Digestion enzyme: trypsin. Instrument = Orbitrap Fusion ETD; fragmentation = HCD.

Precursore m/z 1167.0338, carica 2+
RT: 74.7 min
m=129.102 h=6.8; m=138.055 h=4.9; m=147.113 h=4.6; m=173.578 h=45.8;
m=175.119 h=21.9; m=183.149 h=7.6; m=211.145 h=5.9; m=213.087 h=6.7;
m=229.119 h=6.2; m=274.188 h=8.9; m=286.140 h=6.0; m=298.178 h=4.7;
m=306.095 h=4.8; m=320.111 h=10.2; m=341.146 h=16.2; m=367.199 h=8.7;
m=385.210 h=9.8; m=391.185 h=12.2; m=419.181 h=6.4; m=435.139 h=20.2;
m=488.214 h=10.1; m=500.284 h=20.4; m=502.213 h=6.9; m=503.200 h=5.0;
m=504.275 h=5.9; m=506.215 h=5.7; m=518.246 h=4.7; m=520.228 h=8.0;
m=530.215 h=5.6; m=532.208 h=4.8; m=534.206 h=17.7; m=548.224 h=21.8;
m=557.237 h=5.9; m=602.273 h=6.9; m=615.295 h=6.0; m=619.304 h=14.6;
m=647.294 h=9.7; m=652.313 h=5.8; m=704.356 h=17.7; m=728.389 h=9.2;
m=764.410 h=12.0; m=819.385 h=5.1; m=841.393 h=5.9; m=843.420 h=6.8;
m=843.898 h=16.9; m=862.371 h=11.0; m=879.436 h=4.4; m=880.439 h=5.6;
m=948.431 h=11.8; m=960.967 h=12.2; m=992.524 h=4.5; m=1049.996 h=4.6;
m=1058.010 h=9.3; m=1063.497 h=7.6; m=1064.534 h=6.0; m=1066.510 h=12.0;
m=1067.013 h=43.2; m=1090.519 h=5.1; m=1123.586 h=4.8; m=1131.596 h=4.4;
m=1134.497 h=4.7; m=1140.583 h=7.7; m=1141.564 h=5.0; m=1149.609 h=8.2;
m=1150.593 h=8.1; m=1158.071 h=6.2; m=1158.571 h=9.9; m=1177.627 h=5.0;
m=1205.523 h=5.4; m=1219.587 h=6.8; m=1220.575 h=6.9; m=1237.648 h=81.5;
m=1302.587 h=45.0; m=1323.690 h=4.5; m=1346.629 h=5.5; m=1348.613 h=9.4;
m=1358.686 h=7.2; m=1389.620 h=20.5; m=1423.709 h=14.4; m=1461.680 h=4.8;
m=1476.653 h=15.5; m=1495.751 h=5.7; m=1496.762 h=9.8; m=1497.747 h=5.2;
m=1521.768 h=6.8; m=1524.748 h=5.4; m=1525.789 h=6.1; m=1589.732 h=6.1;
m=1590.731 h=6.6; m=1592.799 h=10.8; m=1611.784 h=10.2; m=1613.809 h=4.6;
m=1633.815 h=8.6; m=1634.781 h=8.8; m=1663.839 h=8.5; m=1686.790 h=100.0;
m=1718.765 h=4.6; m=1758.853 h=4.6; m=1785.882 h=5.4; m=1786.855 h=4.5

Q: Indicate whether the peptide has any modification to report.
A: Modified: yes (methylthio (MMTS) blocking on C2).

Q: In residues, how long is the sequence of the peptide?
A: It contains 22 residues.

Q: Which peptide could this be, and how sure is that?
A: LC(+45.99)GVEVPLSSPAADEDAETEVR
Conf.: very strong
Other possibilities: n/a

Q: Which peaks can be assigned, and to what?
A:
175.119  y1
274.188  y2
504.275  y4
704.356  y6
819.385  y7
948.431  y8
1134.497  y10
1205.523  y11
1302.587  y12
1389.620  y13
1476.653  y14
1589.732  y15
1686.790  y16
843.898  y16++
320.111  b3
419.181  b4
548.224  b5
647.294  b6
530.215  b5-H2O
391.185  a4
520.228  a5
286.140  int(GVE)
298.178  int(PLS)
306.095  int(C(+45.99)GV)
385.210  int(GVEV)
435.139  int(C(+45.99)GVE)
1590.731  y15 isotope

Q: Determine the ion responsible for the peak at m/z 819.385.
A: The identity of the m/z 819.385 peak is y7: the last 7 residues (DAETEVR), charge 1+.

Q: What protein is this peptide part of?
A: Sphingosine-1-phosphate phosphatase 1 (Sgpp1, Q9JI99), residues 26 to 47.

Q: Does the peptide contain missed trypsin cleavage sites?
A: There are none.

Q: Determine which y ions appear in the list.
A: y1, y2, y4, y6, y7, y8, y10, y11, y12, y13, y14, y15 and y16.